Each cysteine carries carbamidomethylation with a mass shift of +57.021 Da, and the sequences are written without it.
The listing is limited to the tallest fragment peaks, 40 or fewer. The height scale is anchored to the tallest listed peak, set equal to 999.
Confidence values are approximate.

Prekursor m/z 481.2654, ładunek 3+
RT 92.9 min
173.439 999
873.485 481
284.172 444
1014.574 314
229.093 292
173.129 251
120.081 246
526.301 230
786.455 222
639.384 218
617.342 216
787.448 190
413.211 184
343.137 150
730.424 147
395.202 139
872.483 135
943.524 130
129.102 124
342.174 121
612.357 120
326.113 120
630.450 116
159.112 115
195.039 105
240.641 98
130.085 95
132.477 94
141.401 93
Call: INNNISFLLEHK
Conf.: 0.99
Runners-up: none in contention
Modified residues: none
Monoisotopic mass: 1440.7725 Da
Mass error: +1.3 ppm
Intensity explained: 43%
Taxon: Mus musculus
Precursor neutral mass: 1440.774 Da
Order not fixed by the main ion series: I1-N3, N4-I5, H11-K12
Peaks accounted for:
173.439 999 ?
873.485 481 y7
284.172 444 y2
1014.574 314 ?
229.093 292 ?
173.129 251 ?
120.081 246 Imm-F
526.301 230 y4
786.455 222 y6
639.384 218 y5
617.342 216 ?
787.448 190 ?
413.211 184 y3
343.137 150 internal NNN
730.424 147 ?
395.202 139 y3-H2O
872.483 135 ?
943.524 130 ?
129.102 124 y1-H2O
342.174 121 b3
612.357 120 ?
326.113 120 ?
630.450 116 ?
159.112 115 ?
195.039 105 ?
240.641 98 ?
130.085 95 y1-NH3
132.477 94 ?
141.401 93 ?

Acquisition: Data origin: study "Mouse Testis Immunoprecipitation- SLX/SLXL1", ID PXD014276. Biological source: Mus musculus. Sample details: material: testis lysate; treatment: SLX/SLXL1 antibody immunoprecipitation. Peptides were generated by digestion with trypsin. The technique used to fragment the peptides was HCD.